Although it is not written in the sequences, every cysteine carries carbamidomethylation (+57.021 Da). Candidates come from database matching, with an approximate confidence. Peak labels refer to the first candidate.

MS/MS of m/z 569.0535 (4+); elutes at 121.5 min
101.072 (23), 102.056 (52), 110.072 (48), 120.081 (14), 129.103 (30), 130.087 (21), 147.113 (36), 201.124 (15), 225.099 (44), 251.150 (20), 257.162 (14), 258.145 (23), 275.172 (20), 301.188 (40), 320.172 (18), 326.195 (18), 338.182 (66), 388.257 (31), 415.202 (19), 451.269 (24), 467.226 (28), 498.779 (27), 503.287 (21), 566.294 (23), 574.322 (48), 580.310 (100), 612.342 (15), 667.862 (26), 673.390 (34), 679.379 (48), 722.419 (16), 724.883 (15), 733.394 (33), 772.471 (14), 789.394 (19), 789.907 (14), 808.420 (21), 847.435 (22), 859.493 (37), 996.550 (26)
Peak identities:
147.113: y1 +K
275.172: y2 +Q
388.257: y3 +L
503.287: y4 +D
574.322: y5 +A
673.390: y6 +V
859.493: y8 +SV
996.550: y9 +H
498.779: y9++
612.342: y11++ +NL
733.394: y13++ +NQ
201.124: b2 +IS
338.182: b3 +H
451.269: b4 +L
580.310: b5 +E
679.379: b6 +V
808.420: b7 +E
129.103: y1-H2O
130.087: y1-NH3
257.162: y2-H2O
258.145: y2-NH3
667.862: y12-NH3++
724.883: y13-NH3++
789.394: y14-NH3++
320.172: b3-H2O
225.099: internal SH
251.150: internal HL
467.226: internal SHLE
101.072: immonium Q
102.056: immonium E
110.072: immonium H
Peptide candidates:
1. ISHLEVENQNLHSVVADLQK [0.99]
Elemental formula: C98H161N29O33
Calculated mass: 2272.1812 Da
Precursor error: +1.6 ppm
Bond coverage: 15 of 19

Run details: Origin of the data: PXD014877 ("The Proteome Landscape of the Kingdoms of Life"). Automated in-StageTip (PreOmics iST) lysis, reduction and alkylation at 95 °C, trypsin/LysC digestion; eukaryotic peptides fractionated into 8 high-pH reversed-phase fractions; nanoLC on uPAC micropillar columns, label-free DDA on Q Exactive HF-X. The digesting enzyme was trypsin. MS2 fragmentation method: HCD.